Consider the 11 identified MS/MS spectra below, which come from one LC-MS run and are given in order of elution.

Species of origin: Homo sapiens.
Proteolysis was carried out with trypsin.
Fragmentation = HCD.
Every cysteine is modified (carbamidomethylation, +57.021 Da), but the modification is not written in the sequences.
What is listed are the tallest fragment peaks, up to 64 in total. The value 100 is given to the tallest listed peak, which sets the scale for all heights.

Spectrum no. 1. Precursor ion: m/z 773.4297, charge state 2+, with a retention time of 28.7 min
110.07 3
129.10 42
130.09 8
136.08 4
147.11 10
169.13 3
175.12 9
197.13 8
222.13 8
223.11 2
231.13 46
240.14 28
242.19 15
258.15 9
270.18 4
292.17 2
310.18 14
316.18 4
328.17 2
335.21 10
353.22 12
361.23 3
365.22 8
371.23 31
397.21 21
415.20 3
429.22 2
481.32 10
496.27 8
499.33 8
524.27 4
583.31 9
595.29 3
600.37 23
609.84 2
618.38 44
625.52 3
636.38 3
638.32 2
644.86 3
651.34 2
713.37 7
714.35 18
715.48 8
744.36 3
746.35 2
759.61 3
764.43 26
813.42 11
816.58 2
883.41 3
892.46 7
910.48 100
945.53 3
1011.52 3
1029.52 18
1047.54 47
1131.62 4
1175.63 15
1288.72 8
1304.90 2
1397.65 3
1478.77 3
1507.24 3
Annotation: {"147.11": "y1 +K", "310.18": "y2 +Y", "397.21": "y3 +S", "583.31": "y5 +SV", "714.35": "y6 +M", "813.42": "y7 +V", "910.48": "y8 +P", "1047.54": "y9 +H", "524.27": "y9^2+", "1175.63": "y10 +K", "1288.72": "y11 +L", "644.86": "y11^2+", "258.15": "b2 +EK", "371.23": "b3 +L", "499.33": "b4 +K", "636.38": "b5 +H", "129.10": "y1-H2O", "130.09": "y1-NH3", "292.17": "y2-H2O", "892.46": "y8-H2O", "1029.52": "y9-H2O", "240.14": "b2-H2O", "353.22": "b3-H2O", "481.32": "b4-H2O", "618.38": "b5-H2O", "945.53": "b8-H2O", "609.84": "b11-H2O^2+", "764.43": "p-H2O^2+", "169.13": "int(PV-CO)", "197.13": "int(PV)", "242.19": "int(KL)", "328.17": "int(PVM)", "415.20": "int(PVMS)", "110.07": "imm. H", "136.08": "imm. Y"}
Leading candidate: EKLKHPVMSVSYK
Est. probability: 99%
Error: +4.1 ppm | Intensity explained: 75%

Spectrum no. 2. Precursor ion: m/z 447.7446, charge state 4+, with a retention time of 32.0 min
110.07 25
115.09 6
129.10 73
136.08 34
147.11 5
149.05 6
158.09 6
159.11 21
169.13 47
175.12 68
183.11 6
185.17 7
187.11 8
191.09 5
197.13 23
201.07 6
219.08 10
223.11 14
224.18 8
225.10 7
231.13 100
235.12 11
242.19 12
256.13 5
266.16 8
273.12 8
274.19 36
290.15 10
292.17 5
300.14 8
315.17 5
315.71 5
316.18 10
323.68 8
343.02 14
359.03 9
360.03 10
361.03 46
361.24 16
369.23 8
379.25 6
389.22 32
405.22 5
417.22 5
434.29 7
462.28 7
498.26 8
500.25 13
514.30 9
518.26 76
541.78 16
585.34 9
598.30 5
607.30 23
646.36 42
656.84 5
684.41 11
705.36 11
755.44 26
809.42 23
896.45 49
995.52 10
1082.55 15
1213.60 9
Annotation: {"175.12": "y1 +R", "290.15": "y2 +D", "389.22": "y3 +V", "518.26": "y4 +E", "646.36": "y5 +K", "323.68": "y5^2+", "809.42": "y6 +Y", "896.45": "y7 +S", "995.52": "y8 +V", "498.26": "y8^2+", "1082.55": "y9 +S", "541.78": "y9^2+", "1213.60": "y10 +M", "607.30": "y10^2+", "656.84": "y11^2+ +V", "705.36": "y12^2+ +P", "242.19": "b2 +LK", "379.25": "b3 +H", "158.09": "y1-NH3", "273.12": "y2-NH3", "500.25": "y4-H2O", "315.17": "y5-NH3^2+", "598.30": "y10-H2O^2+", "224.18": "b2-H2O", "361.24": "b3-H2O", "159.11": "int(SV-CO)", "169.13": "int(PV-CO)", "187.11": "int(SV)", "191.09": "int(MS-CO)", "197.13": "int(PV)", "201.07": "int(MS-H2O)", "219.08": "int(MS)", "235.12": "int(HP)", "266.16": "int(KH)", "292.17": "int(YK)", "417.22": "int(VMSV)", "462.28": "int(KHPV)", "110.07": "imm. H", "136.08": "imm. Y"}
Leading candidate: LKHPVMSVSYKEVDR
Est. probability: 98%
Error: +5.2 ppm | Intensity explained: 61%

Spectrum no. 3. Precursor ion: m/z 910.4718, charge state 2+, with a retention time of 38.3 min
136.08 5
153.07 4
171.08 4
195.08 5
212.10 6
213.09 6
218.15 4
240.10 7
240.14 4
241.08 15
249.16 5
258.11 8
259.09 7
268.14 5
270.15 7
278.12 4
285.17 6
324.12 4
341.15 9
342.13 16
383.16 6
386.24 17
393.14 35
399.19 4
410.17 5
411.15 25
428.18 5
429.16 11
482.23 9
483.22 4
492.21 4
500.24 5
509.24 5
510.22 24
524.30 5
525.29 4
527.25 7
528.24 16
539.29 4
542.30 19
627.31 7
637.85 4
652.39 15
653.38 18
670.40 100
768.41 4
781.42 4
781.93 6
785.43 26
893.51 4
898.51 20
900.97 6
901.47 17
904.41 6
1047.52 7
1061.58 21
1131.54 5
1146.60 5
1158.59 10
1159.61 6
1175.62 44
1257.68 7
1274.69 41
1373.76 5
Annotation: {"218.15": "y2 +AK", "386.24": "y4 +PA", "670.40": "y6 +QR", "785.43": "y7 +D", "898.51": "y8 +I", "1061.58": "y9 +Y", "1175.62": "y10 +N", "1274.69": "y11 +V", "637.85": "y11^2+", "1373.76": "y12 +V", "781.42": "y14^2+ +TS", "258.11": "b2 +QE", "653.38": "y6-NH3", "768.41": "y7-NH3", "1158.59": "y10-NH3", "1257.68": "y11-NH3", "240.10": "b2-H2O", "241.08": "b2-NH3", "341.15": "b3-H2O", "342.13": "b3-NH3", "428.18": "b4-H2O", "429.16": "b4-NH3", "527.25": "b5-H2O", "528.24": "b5-NH3", "627.31": "b6-NH3", "904.41": "b8-NH3", "1131.54": "b10-H2O", "900.97": "p-H2O^2+", "901.47": "p-NH3^2+", "240.14": "int(PAA)", "278.12": "int(NY)", "285.17": "int(QR)", "136.08": "imm. Y", "781.93": "y14^2+ isotope"}
Leading candidate: QETSVVNYIDQRPAAK via the M+1 peak
Est. probability: 90%
Intensity explained: 66%

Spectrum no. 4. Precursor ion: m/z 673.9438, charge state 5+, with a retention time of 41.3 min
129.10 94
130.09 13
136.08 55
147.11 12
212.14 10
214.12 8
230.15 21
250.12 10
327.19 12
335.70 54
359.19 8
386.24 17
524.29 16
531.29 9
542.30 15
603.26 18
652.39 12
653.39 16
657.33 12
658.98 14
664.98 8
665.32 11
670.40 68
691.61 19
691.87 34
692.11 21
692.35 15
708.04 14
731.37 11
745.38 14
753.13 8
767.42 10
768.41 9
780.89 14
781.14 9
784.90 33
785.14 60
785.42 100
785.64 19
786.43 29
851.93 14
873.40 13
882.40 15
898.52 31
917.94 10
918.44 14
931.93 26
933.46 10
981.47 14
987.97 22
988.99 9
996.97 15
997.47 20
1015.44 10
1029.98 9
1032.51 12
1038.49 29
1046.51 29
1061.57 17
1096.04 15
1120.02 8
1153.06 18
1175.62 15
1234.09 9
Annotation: {"147.11": "y1 +K", "386.24": "y4 +PAA", "670.40": "y6 +QR", "335.70": "y6^2+", "898.52": "y8 +ID", "1061.57": "y9 +Y", "531.29": "y9^2+", "1175.62": "y10 +N", "708.04": "y18^3+", "230.15": "b2 +TK", "359.19": "b3 +E", "603.26": "b5 +ED", "996.97": "b17^2+", "664.98": "b17^3+", "1046.51": "b18^2+ +V", "1096.04": "b19^2+ +V", "1153.06": "b20^2+ +N", "129.10": "y1-H2O", "130.09": "y1-NH3", "327.19": "y6-NH3^2+", "767.42": "y7-H2O", "768.41": "y7-NH3", "212.14": "b2-H2O", "987.97": "b17-H2O^2+", "214.12": "int(VN)", "136.08": "imm. Y", "665.32": "b17^3+ isotope", "997.47": "b17^2+ isotope"}
Leading candidate: TKEEDGREAVEFRQETSVVNYIDQRPAAK
Est. probability: 90%
Error: +5.3 ppm | Intensity explained: 48%

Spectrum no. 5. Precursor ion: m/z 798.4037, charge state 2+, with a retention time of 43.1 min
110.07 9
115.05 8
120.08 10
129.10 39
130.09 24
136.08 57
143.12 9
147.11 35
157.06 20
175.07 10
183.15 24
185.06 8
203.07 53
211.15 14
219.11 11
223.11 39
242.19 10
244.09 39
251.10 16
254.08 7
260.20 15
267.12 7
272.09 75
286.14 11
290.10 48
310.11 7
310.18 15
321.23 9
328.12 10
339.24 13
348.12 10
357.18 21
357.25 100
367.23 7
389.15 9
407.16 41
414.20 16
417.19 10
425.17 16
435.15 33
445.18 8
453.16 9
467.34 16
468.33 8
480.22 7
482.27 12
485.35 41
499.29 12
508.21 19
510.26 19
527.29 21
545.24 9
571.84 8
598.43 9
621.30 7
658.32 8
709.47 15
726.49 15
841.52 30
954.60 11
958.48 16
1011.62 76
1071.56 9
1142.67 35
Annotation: {"147.11": "y1 +K", "260.20": "y2 +L", "357.25": "y3 +P", "485.35": "y4 +K", "598.43": "y5 +I", "726.49": "y6 +Q", "841.52": "y7 +D", "954.60": "y8 +L", "1011.62": "y9 +G", "1142.67": "y10 +M", "571.84": "y10^2+", "203.07": "b2 +SD", "290.10": "b3 +S", "453.16": "b4 +Y", "129.10": "y1-H2O", "130.09": "y1-NH3", "242.19": "y2-H2O", "339.24": "y3-H2O", "467.34": "y4-H2O", "709.47": "y6-NH3", "185.06": "b2-H2O", "272.09": "b3-H2O", "435.15": "b4-H2O", "175.07": "a2", "425.17": "a4", "183.15": "int(PL-CO)", "211.15": "int(PL)", "223.11": "int(SY-CO)", "244.09": "int(DQ)", "251.10": "int(SY)", "286.14": "int(GLD)", "414.20": "int(GLDQ)", "136.08": "imm. Y"}
Leading candidate: SDSYMGLDQIKPLK via the M+1 peak
Est. probability: 90%
Intensity explained: 72%

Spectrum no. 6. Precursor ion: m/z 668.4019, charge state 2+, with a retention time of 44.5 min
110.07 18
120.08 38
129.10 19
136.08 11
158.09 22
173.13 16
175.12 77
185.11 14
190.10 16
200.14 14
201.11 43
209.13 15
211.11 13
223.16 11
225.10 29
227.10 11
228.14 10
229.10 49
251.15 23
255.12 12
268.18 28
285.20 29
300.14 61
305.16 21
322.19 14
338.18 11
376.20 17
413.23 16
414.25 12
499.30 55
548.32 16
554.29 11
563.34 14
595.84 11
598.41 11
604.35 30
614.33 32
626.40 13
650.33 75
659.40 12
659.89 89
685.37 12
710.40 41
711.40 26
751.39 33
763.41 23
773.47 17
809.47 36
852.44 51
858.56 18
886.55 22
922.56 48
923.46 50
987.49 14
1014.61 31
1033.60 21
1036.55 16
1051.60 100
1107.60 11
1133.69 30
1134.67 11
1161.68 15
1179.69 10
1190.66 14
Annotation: {"175.12": "y1 +R", "322.19": "y2 +F", "563.34": "y4 +LQ", "710.40": "y5 +F", "809.47": "y6 +V", "922.56": "y7 +L", "1051.60": "y8 +E", "604.35": "y9^2+ +R", "285.20": "b2 +KR", "414.25": "b3 +E", "626.40": "b5 +LV", "773.47": "b6 +F", "886.55": "b7 +L", "1014.61": "b8 +Q", "1161.68": "b9 +F", "158.09": "y1-NH3", "305.16": "y2-NH3", "1033.60": "y8-H2O", "1190.66": "y9-NH3", "595.84": "y9-NH3^2+", "268.18": "b2-NH3", "499.30": "b8-NH3^2+", "598.41": "a5", "858.56": "a7", "1133.69": "a9", "659.40": "p-H2O^2+", "659.89": "p-NH3^2+", "120.08": "imm. F"}
Leading candidate: KRELVFLQFR
Est. probability: 99%
Error: +5.2 ppm | Intensity explained: 51%

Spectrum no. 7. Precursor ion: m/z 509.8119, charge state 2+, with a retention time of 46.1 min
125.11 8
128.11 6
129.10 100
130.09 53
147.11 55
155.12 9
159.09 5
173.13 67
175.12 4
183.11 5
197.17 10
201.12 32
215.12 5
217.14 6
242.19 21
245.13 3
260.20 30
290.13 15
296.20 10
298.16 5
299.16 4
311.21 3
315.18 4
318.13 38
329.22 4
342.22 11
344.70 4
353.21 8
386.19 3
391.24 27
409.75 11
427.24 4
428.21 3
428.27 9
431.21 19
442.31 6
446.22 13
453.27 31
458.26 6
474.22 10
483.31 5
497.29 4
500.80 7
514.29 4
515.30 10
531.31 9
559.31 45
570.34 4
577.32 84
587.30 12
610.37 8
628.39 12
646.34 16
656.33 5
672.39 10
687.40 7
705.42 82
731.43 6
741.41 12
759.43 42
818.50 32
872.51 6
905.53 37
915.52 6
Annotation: {"147.11": "y1 +K", "260.20": "y2 +I", "391.24": "y3 +M", "577.32": "y4 +W", "705.42": "y5 +K", "353.21": "y5^2+", "818.50": "y6 +I", "409.75": "y6^2+", "905.53": "y7 +S", "453.27": "y7^2+", "201.12": "b2 +LS", "442.31": "b4 +IK", "759.43": "b6 +WM", "872.51": "b7 +I", "129.10": "y1-H2O", "130.09": "y1-NH3", "242.19": "y2-H2O", "559.31": "y4-H2O", "344.70": "y5-NH3^2+", "183.11": "b2-H2O", "296.20": "b3-H2O", "610.37": "b5-H2O", "741.41": "b6-H2O", "173.13": "a2", "731.43": "a6", "500.80": "p-H2O^2+", "217.14": "int(MI-CO)", "245.13": "int(MI)", "290.13": "int(WM-CO)", "311.21": "int(SIK-H2O)", "315.18": "int(KW)", "318.13": "int(WM)", "329.22": "int(SIK)", "428.27": "int(IKW)", "431.21": "int(WMI)", "446.22": "int(KWM)", "515.30": "int(SIKW)", "159.09": "imm. W"}
Leading candidate: LSIKWMIK
Est. probability: 99%
Error: +4.6 ppm | Intensity explained: 84%

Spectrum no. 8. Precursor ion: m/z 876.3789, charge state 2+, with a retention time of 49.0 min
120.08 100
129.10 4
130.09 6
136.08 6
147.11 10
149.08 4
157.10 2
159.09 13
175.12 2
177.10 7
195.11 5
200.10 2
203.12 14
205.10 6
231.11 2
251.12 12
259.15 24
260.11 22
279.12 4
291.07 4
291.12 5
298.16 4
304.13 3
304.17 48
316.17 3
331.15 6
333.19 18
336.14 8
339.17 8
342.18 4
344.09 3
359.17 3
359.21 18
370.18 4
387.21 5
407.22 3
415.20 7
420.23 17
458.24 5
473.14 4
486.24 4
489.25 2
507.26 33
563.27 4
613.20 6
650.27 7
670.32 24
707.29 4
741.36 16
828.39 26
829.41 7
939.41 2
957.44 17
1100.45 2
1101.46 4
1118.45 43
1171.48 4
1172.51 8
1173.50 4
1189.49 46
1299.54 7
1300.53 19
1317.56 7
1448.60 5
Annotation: {"147.11": "y1 +K", "333.19": "y2 +W", "420.23": "y3 +S", "507.26": "y4 +S", "670.32": "y5 +Y", "741.36": "y6 +A", "828.39": "y7 +S", "957.44": "y8 +E", "1448.60": "y12", "157.10": "b2 +VG", "304.17": "b3 +F", "130.09": "y1-NH3", "316.17": "y2-NH3", "489.25": "y4-H2O", "1100.45": "y9-NH3", "1171.48": "y10-NH3", "1299.54": "y11-H2O", "1300.53": "y11-NH3", "650.27": "y11-H2O^2+", "129.10": "a2", "177.10": "int(GF-CO)", "205.10": "int(GF)", "251.12": "int(FM-CO)", "279.12": "int(FM)", "336.14": "int(GFM)", "120.08": "imm. F", "136.08": "imm. Y", "159.09": "imm. W"}
Leading candidate: VGFMQ[+0.9840]ACESAYSSWK
Est. probability: 99%
Error: +5.8 ppm | Intensity explained: 58%

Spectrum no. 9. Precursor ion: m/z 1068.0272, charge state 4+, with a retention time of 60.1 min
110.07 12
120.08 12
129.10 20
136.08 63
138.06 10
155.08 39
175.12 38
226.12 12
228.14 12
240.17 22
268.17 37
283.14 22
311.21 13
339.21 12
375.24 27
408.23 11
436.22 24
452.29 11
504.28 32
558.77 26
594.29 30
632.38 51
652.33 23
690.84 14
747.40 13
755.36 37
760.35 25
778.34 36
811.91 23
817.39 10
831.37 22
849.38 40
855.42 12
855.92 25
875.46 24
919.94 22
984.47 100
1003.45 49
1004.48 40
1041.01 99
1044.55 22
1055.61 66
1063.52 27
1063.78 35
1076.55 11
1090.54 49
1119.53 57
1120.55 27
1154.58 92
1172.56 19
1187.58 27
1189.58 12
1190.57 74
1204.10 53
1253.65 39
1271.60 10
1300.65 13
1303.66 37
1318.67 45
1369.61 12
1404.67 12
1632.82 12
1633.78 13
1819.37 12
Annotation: {"175.12": "y1 +R", "375.24": "y3 +TV", "504.28": "y4 +E", "632.38": "y5 +K", "747.40": "y6 +D", "875.46": "y7 +Q", "1119.53": "y9 +DE", "1190.57": "y10 +A", "1303.66": "y11 +L", "652.33": "y11^2+", "1633.78": "y14 +NSE", "817.39": "y14^2+", "690.84": "b11^2+", "755.36": "b12^2+ +E", "811.91": "b13^2+ +L", "855.42": "b14^2+ +S", "919.94": "b15^2+ +E", "984.47": "b16^2+ +E", "1041.01": "b17^2+ +L", "1090.54": "b18^2+ +V", "1154.58": "b19^2+ +Q", "1204.10": "b20^2+ +V", "1253.65": "b21^2+ +V", "1172.56": "y10-H2O", "1063.52": "p-NH3^4+", "228.14": "int(VQ)", "136.08": "imm. Y", "855.92": "b14^2+ isotope"}
Leading candidate: MIRQERSTSYQELSEELVQVVENSELADEQDKETVR via the M+1 peak
Est. probability: 90%
Intensity explained: 56%

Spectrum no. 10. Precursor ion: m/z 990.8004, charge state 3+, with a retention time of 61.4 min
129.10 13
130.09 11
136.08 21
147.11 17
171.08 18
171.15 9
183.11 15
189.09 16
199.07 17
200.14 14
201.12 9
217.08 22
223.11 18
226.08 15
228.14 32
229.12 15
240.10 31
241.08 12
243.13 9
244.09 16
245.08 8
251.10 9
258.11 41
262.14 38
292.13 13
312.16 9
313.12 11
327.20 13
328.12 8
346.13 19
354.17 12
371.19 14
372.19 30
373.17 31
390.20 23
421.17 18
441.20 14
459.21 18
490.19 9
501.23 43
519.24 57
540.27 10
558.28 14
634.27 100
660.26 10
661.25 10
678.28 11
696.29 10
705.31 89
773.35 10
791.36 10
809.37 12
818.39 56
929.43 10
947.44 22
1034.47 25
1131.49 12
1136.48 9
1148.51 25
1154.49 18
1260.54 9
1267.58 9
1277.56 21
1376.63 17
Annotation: {"147.11": "y1 +K", "262.14": "y2 +D", "390.20": "y3 +Q", "519.24": "y4 +E", "634.27": "y5 +D", "705.31": "y6 +A", "818.39": "y7 +L", "947.44": "y8 +E", "1034.47": "y9 +S", "1148.51": "y10 +N", "1277.56": "y11 +E", "1376.63": "y12 +V", "189.09": "b2 +ST", "696.29": "b6", "809.37": "b7 +L", "1154.49": "b10 +SEE", "1267.58": "b11 +L", "129.10": "y1-H2O", "130.09": "y1-NH3", "372.19": "y3-H2O", "373.17": "y3-NH3", "501.23": "y4-H2O", "929.43": "y8-H2O", "1131.49": "y10-NH3", "1260.54": "y11-NH3", "171.08": "b2-H2O", "258.11": "b3-H2O", "421.17": "b4-H2O", "678.28": "b6-H2O", "791.36": "b7-H2O", "1136.48": "b10-H2O", "183.11": "int(LS-H2O)", "199.07": "int(SE-H2O)", "200.14": "int(VQ-CO)", "201.12": "int(LS)", "217.08": "int(SE)", "223.11": "int(SY-CO)", "226.08": "int(EN-H2O)", "228.14": "int(VQ)", "229.12": "int(VE)", "243.13": "int(EL)", "244.09": "int(EN)", "245.08": "int(DE)", "251.10": "int(SY)", "292.13": "int(YQ)", "327.20": "int(VQV)", "328.12": "int(SEE-H2O)", "346.13": "int(SEE)", "371.19": "int(QEL)", "459.21": "int(ELSE)", "136.08": "imm. Y"}
Leading candidate: STSYQELSEELVQVVENSELADEQDK via the M+1 peak
Est. probability: 90%
Intensity explained: 88%

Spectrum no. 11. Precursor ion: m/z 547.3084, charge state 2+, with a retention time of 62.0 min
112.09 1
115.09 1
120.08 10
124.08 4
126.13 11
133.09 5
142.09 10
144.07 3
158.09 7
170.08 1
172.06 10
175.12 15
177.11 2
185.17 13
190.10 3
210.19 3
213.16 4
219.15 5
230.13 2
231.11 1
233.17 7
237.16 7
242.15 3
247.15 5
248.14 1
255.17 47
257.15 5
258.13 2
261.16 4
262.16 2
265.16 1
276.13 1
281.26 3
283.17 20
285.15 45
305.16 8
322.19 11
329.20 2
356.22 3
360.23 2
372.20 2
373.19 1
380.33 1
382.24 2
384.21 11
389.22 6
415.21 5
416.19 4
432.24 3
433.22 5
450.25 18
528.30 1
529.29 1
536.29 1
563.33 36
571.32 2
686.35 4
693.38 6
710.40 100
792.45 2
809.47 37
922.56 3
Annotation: {"175.12": "y1 +R", "322.19": "y2 +F", "450.25": "y3 +Q", "563.33": "y4 +L", "710.40": "y5 +F", "809.47": "y6 +V", "922.56": "y7 +L", "172.06": "b1 +[+42.0106]-E", "285.15": "b2 +L", "384.21": "b3 +V", "158.09": "y1-NH3", "305.16": "y2-NH3", "432.24": "y3-H2O", "433.22": "y3-NH3", "693.38": "y5-NH3", "792.45": "y6-NH3", "144.07": "a1", "257.15": "a2", "356.22": "a3", "185.17": "int(LV-CO)", "213.16": "int(LV)", "219.15": "int(VF-CO)", "233.17": "int(FL-CO)", "242.15": "int(LQ)", "247.15": "int(VF)", "261.16": "int(FL)", "276.13": "int(QF)", "360.23": "int(LVF)", "389.22": "int(FLQ)", "536.29": "int(FLQF)", "112.09": "imm. R-NH3", "120.08": "imm. F"}
Leading candidate: [+42.0106]-ELVFLQFR
Est. probability: 99%
Error: +5.0 ppm | Intensity explained: 72%